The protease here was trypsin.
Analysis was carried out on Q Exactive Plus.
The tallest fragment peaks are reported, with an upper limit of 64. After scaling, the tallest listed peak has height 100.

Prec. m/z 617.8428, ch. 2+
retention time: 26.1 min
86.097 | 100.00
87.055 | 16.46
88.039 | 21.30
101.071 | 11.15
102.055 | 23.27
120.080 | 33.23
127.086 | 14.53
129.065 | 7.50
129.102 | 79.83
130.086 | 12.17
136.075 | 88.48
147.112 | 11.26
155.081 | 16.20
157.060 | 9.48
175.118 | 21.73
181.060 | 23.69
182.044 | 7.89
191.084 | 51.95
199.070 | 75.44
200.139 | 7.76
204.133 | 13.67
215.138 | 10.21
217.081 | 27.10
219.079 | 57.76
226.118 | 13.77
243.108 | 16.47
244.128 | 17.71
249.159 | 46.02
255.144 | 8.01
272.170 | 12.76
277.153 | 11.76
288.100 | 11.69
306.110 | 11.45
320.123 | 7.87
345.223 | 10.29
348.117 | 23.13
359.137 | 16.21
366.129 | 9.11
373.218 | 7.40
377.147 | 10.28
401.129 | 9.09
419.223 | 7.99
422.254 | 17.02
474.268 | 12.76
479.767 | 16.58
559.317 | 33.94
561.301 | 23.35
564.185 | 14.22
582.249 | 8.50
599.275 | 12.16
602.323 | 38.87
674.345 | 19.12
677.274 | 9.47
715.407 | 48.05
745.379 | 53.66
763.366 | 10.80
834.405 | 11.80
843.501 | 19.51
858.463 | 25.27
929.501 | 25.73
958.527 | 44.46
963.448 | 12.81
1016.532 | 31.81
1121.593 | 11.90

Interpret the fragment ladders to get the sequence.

Converting the precursor at m/z 617.8428 (2+) to neutral mass gives 1233.671 Da.

y series (read from the C-terminus; start 19.018, water plus a proton):
y1 175.118: +156.100 = R
y3 345.223: +170.105 = a gap that could be A + V, or G + L/I
y4 474.268: +129.045 = E
y5 602.323: +128.055 = Q
y6 715.407: +113.084 = L/I
y7 843.501: +128.094 = K
y8 958.527: +115.026 = D
y9 1121.593: +163.066 = Y
Subtracting the last y ion from MH+: 113.09 = L/I

From these steps alone: LYDKLQE{170.105}R. L = Leu or Ile.

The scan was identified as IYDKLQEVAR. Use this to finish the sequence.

VA accounts for the 170.105 gap (calc. 170.106).
Calculated mass 1233.672 Da; observed 1233.671 Da.

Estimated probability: 0.99
Identified fragments:
86.097: imm. L/I
88.039: imm. D
101.071: imm. Q
102.055: imm. E
136.075: imm. Y
175.118: y1
249.159: a2
277.153: b2
345.223: y3
422.254: y7^2
474.268: y4
479.767: y8^2
561.301: y9^2
602.323: y5
715.407: y6
843.501: y7
958.527: y8
1121.593: y9
Probably mixed in: M(ox)ASAIADSVTPR (2+, m/z 617.81): b2 219.079, y2 272.170, b3 306.110, y3 373.218, b4 377.147, y5 559.317, y6 674.345, y7 745.379, y8 858.463, y9 929.501, y10 1016.532